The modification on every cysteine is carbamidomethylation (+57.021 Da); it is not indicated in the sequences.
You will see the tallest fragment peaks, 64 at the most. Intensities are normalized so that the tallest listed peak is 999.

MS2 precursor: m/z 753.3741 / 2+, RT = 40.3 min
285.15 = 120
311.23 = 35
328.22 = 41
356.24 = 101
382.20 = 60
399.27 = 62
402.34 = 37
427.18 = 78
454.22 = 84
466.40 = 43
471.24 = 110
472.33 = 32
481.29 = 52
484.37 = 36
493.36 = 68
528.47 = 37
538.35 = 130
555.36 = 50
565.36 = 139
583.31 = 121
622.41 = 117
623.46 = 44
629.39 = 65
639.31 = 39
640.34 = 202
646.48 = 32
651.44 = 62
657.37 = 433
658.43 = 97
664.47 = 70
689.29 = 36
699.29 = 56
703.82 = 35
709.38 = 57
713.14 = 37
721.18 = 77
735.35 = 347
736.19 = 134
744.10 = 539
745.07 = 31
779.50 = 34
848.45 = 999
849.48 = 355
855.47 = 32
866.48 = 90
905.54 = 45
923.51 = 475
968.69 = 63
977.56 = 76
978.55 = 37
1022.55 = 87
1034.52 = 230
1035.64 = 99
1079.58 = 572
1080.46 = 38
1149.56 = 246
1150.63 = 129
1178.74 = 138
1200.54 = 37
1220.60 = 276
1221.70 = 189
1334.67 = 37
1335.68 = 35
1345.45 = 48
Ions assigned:
ion	m/z
y11	1079.58
p-H2O²⁺	744.10
y9	923.51
b9	640.34
b8-H2O	565.36
y12	1178.74
y5	538.35
b8	583.31
b9-H2O	622.41
y8	866.48
y10	1022.55
b6	427.18
b12	968.69
a6	399.27
y6	651.44
b10-H2O	709.38
y4	481.29
a8	555.36
y9-H2O	905.54
b9-H2O M+1	623.46
b7-H2O	466.40
b5	328.22
y11 M+1	1080.46
b7	484.37
y7	779.50
b11	855.47
Candidates, best first:
- AGAGAVGVGSQLGSCSK - 0.99
PTMs: only the fixed ones; Calculated monoisotopic mass: 1504.7304 Da; Explained intensity: 40%; Backbone bonds with an ion: 9 of 16; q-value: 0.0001; Protein: 2-dehydro-3-deoxy-phosphogluconate aldolase (kdgA, P50846); Measured neutral mass: 1504.734 Da

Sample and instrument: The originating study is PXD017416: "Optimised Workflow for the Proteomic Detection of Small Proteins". This one is from Bacillus subtilis subsp. subtilis str. 168. Conditions of this sample: strain: 168 trp+; material: cells; extract: trypsin digest; method: LTQ Orbitrap Elite, CID. The enzyme used for digestion was trypsin. Fragmentation by CID. Low-resolution MS/MS; allow 0.5 m/z on fragment masses.